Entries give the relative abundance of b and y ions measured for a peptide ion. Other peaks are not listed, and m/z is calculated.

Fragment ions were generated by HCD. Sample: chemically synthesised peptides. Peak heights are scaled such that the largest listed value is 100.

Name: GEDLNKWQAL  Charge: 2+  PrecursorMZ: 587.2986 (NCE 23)
132.1019,35 y1
187.0713,38 b2
203.1390,89 y2
302.0983,52 b3
331.1976,11 y3
415.1823,14 b4
422.2034,6 b7++
436.7531,2 y7++
486.2327,37 b8++
494.2665,5 y8++
517.2769,9 y4
521.7513,48 b9++
529.2253,12 b5
645.3719,19 y5
657.3203,14 b6
759.4148,60 y6
843.3995,32 b7
872.4988,17 y7
971.4581,100 b8
987.5258,44 y8
1042.4952,36 b9

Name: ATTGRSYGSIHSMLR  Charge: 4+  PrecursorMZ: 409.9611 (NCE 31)
173.0921,15 b2
175.1190,19 y1
288.2030,6 y2
322.1709,70 y5++
419.2435,17 y3
422.2289,2 y7++
436.2277,2 y11+++
450.7396,6 y8++
455.2348,17 y12+++
487.2623,1 b5
488.9174,72 y13+++
506.2755,100 y4
522.6000,31 y14+++
575.7873,2 y10++
643.3344,36 y5
682.3486,4 y12++
732.8724,2 y13++
900.4720,1 y8

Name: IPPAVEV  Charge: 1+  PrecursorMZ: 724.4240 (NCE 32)
211.1441,17 b2
247.1288,7 y2
308.1969,5 b3
346.1973,13 y3
379.2340,14 b4
417.2344,3 y4
478.3024,10 b5
514.2871,100 y5
607.3450,5 b6

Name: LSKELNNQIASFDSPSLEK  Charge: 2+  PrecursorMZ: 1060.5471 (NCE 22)
276.1554,15 y2
329.2183,11 b3
389.2395,5 y3
458.2609,23 b4
476.2715,5 y4
571.3450,25 b5
573.3243,42 y5
660.3563,100 y6
685.3879,18 b6
775.3832,29 y7
799.4308,14 b7
922.4517,25 y8
927.4894,26 b8
960.4891,37 y17++
987.4944,33 b18++
1004.0051,19 y18++
1009.4836,64 y9
1040.5735,54 b9
1080.5208,96 y10
1111.6106,33 b10
1193.6049,44 y11
1198.6426,13 b11
1321.6635,20 y12
1345.7111,13 b12
1435.7063,24 y13
1460.7380,64 b13
1547.7700,20 b14
1549.7493,35 y14
1662.8334,20 y15
1791.8760,12 y16
1844.9388,6 b17

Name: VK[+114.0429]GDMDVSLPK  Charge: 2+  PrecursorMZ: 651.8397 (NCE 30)
147.1128,6 y1
244.1656,82 y2
342.2136,12 b2
357.2496,7 y3
399.2350,2 b3
444.2816,9 y4
473.7186,2 b8++
514.2620,3 b4
543.3501,9 y5
602.3055,50 y10++
645.3025,2 b5
658.3770,4 y6
760.3294,9 b6
789.4175,8 y7
859.3978,5 b7
904.4445,8 y8
946.4299,6 b8
961.4659,100 y9
1059.5139,14 b9
1203.6038,4 y10

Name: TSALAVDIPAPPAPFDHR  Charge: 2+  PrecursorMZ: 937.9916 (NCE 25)
175.1190,4 y1
260.1241,4 b3
312.1779,11 y2
444.2453,7 b5
543.3137,11 b6
552.7829,6 y10++
658.3406,21 b7
671.3260,7 y5
771.4247,15 b8
936.4686,25 y8
1007.5057,4 y9
1104.5585,100 y10
1217.6426,9 y11
1332.6696,13 y12
1431.7379,6 y13
1502.7750,5 y14
1700.8643,4 b17